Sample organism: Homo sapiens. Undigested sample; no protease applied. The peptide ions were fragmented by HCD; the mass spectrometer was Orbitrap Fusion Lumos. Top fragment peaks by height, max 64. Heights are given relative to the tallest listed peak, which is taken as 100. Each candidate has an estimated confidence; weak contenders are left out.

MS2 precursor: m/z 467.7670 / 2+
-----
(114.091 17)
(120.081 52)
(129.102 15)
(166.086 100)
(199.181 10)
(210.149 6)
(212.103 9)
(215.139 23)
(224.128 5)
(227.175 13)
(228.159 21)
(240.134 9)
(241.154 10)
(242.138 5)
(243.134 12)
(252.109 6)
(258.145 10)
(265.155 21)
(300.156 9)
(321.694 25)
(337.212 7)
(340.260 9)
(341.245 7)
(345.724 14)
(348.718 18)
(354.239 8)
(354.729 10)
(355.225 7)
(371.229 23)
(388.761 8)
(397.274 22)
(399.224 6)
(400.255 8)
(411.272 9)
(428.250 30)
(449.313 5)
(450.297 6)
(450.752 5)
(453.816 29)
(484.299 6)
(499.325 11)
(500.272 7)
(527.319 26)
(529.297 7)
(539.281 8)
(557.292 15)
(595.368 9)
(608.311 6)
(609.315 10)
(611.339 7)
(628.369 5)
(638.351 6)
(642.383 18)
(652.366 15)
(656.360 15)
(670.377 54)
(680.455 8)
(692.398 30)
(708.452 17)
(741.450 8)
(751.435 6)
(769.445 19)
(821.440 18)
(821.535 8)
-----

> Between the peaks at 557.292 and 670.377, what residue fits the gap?
They sit 113.085 apart, and that matches leucine or isoleucine (L/I) (residue mass 113.084).

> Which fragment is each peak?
{"y1 +F": 166.086, "y2 +V": 265.155, "y6": 692.398, "y7 +E": 821.440, "b2 +LE": 243.134, "b3 +K": 371.229, "b4 +E": 500.272, "b5 +G": 557.292, "b6 +I": 670.377, "b7 +V": 769.445, "b5-H2O": 539.281, "b6-H2O": 652.366, "b7-H2O": 751.435, "a2": 215.139, "a5": 529.297, "a6": 642.383, "a7": 741.450, "int. EK-H2O": 240.134, "int. EK": 258.145, "int. EGI": 300.156, "int. EGIV": 399.224, "int. KEGI": 428.250, "imm. F": 120.081}

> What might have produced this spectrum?
1. LEKEGIVF - 0.99

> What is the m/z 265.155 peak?
m/z 265.155 is labelled y2, which refers to the last 2 residues (VF), charge 1+.